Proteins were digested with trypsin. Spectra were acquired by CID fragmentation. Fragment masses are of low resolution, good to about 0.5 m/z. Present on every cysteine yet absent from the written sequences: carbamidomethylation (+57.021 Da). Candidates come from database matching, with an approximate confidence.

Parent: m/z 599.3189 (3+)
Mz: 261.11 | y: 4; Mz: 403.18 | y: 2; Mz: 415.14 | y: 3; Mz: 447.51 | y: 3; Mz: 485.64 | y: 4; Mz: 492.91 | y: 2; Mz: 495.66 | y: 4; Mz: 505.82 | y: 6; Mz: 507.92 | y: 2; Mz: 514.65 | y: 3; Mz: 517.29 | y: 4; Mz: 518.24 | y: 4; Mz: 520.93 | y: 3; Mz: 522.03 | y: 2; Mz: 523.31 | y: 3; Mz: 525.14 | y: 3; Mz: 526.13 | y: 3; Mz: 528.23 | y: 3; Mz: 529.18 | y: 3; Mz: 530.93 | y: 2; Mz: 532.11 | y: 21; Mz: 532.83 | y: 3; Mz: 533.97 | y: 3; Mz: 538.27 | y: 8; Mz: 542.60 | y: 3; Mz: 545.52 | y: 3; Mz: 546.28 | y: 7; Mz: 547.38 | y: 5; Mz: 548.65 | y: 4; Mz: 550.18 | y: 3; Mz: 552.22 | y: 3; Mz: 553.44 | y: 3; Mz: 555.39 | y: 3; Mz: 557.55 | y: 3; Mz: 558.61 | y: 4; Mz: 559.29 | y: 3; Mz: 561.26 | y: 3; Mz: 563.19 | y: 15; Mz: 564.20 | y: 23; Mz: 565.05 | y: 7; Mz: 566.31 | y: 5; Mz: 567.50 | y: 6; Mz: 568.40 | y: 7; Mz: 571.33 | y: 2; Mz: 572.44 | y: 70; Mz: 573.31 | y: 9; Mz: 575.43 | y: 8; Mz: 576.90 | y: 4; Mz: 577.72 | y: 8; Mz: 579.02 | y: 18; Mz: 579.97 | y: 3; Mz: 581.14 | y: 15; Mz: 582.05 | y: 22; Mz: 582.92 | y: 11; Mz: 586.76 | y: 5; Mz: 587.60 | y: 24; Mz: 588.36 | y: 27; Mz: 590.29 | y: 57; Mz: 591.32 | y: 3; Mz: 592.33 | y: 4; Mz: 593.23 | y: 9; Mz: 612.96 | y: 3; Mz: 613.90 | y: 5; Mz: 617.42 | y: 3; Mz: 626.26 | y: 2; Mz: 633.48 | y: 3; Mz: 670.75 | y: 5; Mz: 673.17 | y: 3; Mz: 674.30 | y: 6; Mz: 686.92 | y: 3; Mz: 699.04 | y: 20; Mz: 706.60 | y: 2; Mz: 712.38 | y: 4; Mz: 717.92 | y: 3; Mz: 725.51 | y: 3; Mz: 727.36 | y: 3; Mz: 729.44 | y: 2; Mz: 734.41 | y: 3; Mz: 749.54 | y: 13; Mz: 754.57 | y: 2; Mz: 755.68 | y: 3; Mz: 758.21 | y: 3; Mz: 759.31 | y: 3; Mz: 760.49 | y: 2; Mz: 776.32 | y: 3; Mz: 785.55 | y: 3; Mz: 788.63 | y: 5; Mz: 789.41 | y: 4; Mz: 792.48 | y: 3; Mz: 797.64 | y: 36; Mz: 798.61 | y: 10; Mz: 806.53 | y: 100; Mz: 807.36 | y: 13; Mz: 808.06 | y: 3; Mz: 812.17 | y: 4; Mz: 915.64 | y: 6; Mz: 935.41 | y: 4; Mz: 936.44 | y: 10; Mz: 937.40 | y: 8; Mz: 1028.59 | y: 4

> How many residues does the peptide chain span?
It contains 16 residues.

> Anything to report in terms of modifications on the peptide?
No, nothing to report.

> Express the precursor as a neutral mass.
1794.935 Da, found by subtracting 1.00728 from the m/z and multiplying the difference by 3.

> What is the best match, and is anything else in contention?
1) AINTGLVHPSINQFER: very high, 98%

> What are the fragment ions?
m/z 564.20: y9++
m/z 699.04: y12++
m/z 749.54: y13++
m/z 797.64: y14-H2O++

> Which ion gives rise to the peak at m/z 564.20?
You are looking at y9++ at m/z 564.20, which corresponds to the last 9 residues (HPSINQFER), charge 2+.

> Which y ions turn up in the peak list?
y9, y12 and y13.

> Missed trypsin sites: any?
Zero missed sites.